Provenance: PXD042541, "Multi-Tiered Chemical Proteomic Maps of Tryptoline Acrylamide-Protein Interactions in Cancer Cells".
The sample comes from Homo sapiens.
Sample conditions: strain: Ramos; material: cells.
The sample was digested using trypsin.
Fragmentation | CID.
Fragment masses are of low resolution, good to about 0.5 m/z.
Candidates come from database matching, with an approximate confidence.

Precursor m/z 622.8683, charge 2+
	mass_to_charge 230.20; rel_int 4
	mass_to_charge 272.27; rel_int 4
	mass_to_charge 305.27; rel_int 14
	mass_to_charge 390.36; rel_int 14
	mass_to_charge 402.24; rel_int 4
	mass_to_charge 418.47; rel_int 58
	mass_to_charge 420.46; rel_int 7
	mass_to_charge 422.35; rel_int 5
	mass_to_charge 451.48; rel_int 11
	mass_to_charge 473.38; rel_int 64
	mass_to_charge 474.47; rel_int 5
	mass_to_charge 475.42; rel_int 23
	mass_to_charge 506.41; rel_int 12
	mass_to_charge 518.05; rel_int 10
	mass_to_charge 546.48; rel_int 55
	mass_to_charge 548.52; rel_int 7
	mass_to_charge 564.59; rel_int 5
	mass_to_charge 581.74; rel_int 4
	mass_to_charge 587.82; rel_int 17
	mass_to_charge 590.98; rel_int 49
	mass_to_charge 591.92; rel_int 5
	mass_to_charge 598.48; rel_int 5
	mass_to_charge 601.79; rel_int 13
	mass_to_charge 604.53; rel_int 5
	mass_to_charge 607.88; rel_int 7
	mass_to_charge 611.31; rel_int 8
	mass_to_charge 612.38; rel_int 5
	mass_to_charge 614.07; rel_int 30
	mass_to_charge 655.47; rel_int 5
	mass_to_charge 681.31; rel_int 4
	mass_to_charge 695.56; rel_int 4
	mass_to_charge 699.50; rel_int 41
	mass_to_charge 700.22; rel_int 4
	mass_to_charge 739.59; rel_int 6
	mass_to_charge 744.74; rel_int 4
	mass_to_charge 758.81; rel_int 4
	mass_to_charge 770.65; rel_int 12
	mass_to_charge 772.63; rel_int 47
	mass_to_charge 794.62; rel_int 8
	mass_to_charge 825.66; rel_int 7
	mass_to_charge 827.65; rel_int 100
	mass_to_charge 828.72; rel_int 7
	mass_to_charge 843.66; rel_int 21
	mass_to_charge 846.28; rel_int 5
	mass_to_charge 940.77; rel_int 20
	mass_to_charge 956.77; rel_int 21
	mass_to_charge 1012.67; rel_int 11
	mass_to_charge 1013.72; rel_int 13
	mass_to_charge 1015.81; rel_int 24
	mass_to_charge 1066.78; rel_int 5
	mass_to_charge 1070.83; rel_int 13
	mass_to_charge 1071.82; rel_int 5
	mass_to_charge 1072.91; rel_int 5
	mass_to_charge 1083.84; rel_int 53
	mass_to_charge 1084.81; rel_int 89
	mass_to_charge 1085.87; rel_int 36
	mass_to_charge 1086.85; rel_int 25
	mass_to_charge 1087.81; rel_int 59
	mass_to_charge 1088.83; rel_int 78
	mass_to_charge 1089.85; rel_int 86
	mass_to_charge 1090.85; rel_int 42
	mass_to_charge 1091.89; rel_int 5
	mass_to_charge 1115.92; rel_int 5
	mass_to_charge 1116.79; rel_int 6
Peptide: [+304.2071]-LGAPEALGGR, 0.99
Formula: C48[13C]7H94N14[15N]2O16
Explained intensity: 41%
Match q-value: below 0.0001
Protein: Protein Daple (CCDC88C, Q9P219)
Protein's organism: Homo sapiens
Observed mass: 1243.722 Da
Order not fixed by the main ion series: P4-E5
Identified fragments: y3-NH3 (272.27) | a1 (390.36) | y4 (402.24) | b1 (418.47) | y5 (473.38) | y5 13C (474.47) | b2 (475.42) | b3 (546.48) | precursor-H2O++ (614.07) | y7 (699.50) | y8 (770.65) | b5 (772.63) | b6-H2O (825.66) | y9 (827.65) | y9 13C (828.72) | b6 (843.66) | b7 (956.77) | b8 (1013.72) | b9 (1070.83) | b9 13C (1071.82)